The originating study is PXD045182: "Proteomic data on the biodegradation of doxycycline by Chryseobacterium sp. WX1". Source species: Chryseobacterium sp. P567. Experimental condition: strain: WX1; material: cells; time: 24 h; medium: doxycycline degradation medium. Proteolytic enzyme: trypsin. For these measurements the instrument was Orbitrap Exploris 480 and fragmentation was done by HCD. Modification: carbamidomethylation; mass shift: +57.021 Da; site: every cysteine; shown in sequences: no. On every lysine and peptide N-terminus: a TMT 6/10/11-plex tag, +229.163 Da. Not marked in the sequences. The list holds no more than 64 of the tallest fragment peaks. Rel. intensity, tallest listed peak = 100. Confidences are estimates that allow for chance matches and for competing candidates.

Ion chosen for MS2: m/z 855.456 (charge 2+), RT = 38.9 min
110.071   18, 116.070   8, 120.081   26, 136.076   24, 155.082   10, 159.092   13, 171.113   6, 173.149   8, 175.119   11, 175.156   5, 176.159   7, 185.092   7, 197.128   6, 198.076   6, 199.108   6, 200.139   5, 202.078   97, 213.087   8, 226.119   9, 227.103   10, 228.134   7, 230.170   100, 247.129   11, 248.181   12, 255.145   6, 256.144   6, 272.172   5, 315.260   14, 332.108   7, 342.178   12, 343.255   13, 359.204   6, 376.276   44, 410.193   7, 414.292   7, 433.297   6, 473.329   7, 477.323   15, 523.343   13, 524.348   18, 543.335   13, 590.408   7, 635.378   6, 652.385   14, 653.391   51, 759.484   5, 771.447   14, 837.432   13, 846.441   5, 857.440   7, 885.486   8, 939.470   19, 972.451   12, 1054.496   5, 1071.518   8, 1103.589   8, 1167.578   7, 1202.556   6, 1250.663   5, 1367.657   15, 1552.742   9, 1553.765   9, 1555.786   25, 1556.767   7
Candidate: IAELDNFAFTPSR
Confidence: 0.98
Modifications: only the fixed ones | Chemical formula: C75[13C]4H121N18[15N]O23 | Bond coverage: 10 of 12 | Cleavage: one end was not made by the enzyme | Order not shown by the fragments: F7-A8, P11-S12
Interpreted peaks:
110.071   18 ?, 116.070   8 ?, 120.081   26 F immonium, 136.076   24 ?, 155.082   10 ?, 159.092   13 ?, 171.113   6 ?, 173.149   8 ?, 175.119   11 y1, 175.156   5 ?, 176.159   7 ?, 185.092   7 ?, 197.128   6 ?, 198.076   6 ?, 199.108   6 ?, 200.139   5 ?, 202.078   97 ?, 213.087   8 ?, 226.119   9 ?, 227.103   10 ?, 228.134   7 ?, 230.170   100 cleaved tag, 247.129   11 ?, 248.181   12 ?, 255.145   6 ?, 256.144   6 ?, 272.172   5 ?, 315.260   14 a1, 332.108   7 ?, 342.178   12 y3-NH3, 343.255   13 b1, 359.204   6 y3, 376.276   44 ?, 410.193   7 ?, 414.292   7 b2, 433.297   6 ?, 473.329   7 ?, 477.323   15 ?, 523.343   13 ?, 524.348   18 ?, 543.335   13 b3, 590.408   7 ?, 635.378   6 ?, 652.385   14 ?, 653.391   51 ?, 759.484   5 ?, 771.447   14 b5, 837.432   13 ?, 846.441   5 ?, 857.440   7 ?, 885.486   8 b6, 939.470   19 y8, 972.451   12 ?, 1054.496   5 y9, 1071.518   8 ?, 1103.589   8 b8, 1167.578   7 y10, 1202.556   6 ?, 1250.663   5 b9, 1367.657   15 y12, 1552.742   9 ?, 1553.765   9 ?, 1555.786   25 ?, 1556.767   7 ?